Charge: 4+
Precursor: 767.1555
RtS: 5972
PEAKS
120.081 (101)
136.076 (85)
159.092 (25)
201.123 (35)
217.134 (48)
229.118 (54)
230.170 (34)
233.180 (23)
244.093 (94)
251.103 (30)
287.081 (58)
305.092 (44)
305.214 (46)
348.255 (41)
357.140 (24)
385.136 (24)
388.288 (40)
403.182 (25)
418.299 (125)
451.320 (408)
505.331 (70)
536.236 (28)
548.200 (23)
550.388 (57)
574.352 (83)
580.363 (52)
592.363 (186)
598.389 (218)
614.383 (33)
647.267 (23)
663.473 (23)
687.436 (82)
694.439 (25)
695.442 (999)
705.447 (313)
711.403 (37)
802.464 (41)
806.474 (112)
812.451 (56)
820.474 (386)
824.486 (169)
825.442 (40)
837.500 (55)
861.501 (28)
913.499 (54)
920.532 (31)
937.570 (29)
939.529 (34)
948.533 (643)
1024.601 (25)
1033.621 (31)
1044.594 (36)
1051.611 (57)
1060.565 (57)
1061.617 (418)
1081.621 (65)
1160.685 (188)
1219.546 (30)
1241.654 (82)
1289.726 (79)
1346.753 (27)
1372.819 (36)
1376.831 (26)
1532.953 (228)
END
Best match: [TMTpro]-ISSLDQLVEGESYVC[Carbamidomethyl]GSIEPFK[TMTpro]
Match probability: 0.99
Modified residues: a TMTpro tag on the N-terminus, carbamidomethylation on C15 and a TMTpro tag on K22 | Calculated mass: 3064.5924 Da | Matched intensity: 81% | Bond coverage: 18 of 21
Peak identities: F immonium at 120.081, Y immonium at 136.076, int SL at 201.123, int LD at 229.118, int DQ at 244.093, int SY at 251.103, int C[Carbamidomethyl]GS-H2O at 287.081, int C[Carbamidomethyl]GS at 305.092, cleaved tag at 305.214, int SSLD at 403.182, b1 at 418.299, y1 at 451.320, b2 at 505.331, b3-H2O at 574.352, b3 at 592.363, y2 at 598.389, b4-H2O at 687.436, y3 at 695.442, b4 at 705.447, b5-H2O at 802.464, y4-H2O at 806.474, b5 at 820.474, y4 at 824.486, a6 at 920.532, y5 at 937.570, b6 at 948.533, y6 at 1024.601, a7 at 1033.621, b7-NH3 at 1044.594, b7 at 1061.617, y7 at 1081.621, b8 at 1160.685, y8 at 1241.654, b9 at 1289.726, b10 at 1346.753

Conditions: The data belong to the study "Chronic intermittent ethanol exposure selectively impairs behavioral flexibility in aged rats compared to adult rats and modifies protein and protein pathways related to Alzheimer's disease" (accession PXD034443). This sample is of Rattus norvegicus origin. The sample: material: hippocampus; time: aged (70 weeks old at start); tmt mix: ethanol gavage and water gavage rats; fraction: 1. Proteolytic enzyme: trypsin. The experiment used Q Exactive HF as its mass spectrometer.